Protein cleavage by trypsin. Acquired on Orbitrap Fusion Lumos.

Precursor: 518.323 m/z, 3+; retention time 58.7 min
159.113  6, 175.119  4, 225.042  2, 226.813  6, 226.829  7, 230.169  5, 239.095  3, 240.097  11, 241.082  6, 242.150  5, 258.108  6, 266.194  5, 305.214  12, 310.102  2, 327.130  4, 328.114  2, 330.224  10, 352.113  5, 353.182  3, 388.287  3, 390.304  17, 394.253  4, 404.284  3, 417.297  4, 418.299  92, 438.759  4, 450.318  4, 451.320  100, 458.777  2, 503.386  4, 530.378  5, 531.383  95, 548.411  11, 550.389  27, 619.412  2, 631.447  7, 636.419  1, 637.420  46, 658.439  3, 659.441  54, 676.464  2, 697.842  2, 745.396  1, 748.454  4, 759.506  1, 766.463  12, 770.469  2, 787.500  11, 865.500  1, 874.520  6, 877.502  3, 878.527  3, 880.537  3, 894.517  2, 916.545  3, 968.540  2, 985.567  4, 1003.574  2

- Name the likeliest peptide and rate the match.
  (tmtpro)-ILQQESVK(tmtpro), 99%

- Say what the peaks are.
  240.097 int(QE-H2O), 242.150 int(LQ), 258.108 int(QE), 305.214 whole tag, 390.304 a1+, 418.299 b1+, 438.759 y5-H2O++, 451.320 y1+, 503.386 a2+, 531.383 b2+, 550.389 y2+, 619.412 y3-H2O+, 631.447 a3+, 637.420 y3+, 659.441 b3+, 748.454 y4-H2O+, 759.506 a4+, 766.463 y4+, 770.469 b4-NH3+, 787.500 b4+, 877.502 y5-NH3+, 894.517 y5+, 916.545 b5+, 985.567 b6-H2O+, 1003.574 b6+

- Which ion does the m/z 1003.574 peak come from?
  The ion b6+ gives the peak at m/z 1003.574; it corresponds to the first 6 residues (ILQQES), charge 1+.

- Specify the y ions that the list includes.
  y1, y2, y3, y4 and y5.

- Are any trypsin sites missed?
  It has none.